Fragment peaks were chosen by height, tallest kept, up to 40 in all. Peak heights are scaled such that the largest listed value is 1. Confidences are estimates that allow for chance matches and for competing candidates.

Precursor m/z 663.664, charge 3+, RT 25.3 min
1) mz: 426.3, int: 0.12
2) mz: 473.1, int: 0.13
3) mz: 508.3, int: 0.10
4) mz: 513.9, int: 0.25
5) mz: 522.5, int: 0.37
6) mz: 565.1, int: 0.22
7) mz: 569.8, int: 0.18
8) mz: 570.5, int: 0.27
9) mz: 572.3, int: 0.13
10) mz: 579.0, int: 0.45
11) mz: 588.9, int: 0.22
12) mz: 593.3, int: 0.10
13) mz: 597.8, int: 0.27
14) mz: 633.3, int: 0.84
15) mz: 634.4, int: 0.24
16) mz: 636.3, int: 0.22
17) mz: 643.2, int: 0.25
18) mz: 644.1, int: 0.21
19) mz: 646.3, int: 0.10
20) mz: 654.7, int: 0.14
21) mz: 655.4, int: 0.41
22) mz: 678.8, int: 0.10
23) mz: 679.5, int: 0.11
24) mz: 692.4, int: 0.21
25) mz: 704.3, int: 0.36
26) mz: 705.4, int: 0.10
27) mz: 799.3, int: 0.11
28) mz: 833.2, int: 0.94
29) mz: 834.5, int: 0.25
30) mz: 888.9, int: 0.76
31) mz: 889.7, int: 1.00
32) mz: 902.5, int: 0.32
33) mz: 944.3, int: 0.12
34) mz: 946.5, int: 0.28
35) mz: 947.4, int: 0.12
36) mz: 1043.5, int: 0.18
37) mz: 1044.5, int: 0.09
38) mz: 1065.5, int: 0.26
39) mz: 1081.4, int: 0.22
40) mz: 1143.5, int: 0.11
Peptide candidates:
1) LVLDKNNM(+15.99)VIEAPDMDR	90%
PTMs: oxidation on M8
Chemical formula: C83H141N23O29S2
Calculated mass: 1987.9707 Da
Intensity explained: 47%
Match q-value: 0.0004
Measured neutral mass: 1987.970 Da
Identified fragments: y5 (633.3) | y6 (704.3) | y7 (833.2) | y8 (946.5) | y15++ (888.9) | y15+++ (593.3) | b8++ (473.1) | b9 (1043.5) | b9++ (522.5) | b10++ (579.0) | b12++ (678.8) | y5 M+1 (634.4) | y6 M+1 (705.4) | y8 M+1 (947.4) | b9 M+1 (1044.5)

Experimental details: The study's record names Acetobacterium wieringae and Anaerotignum neopropionicum DSM 3847. Protein digestion was performed with trypsin. Run on LTQ Orbitrap, fragmented with CID. Low-resolution MS/MS; allow 0.5 m/z on fragment masses.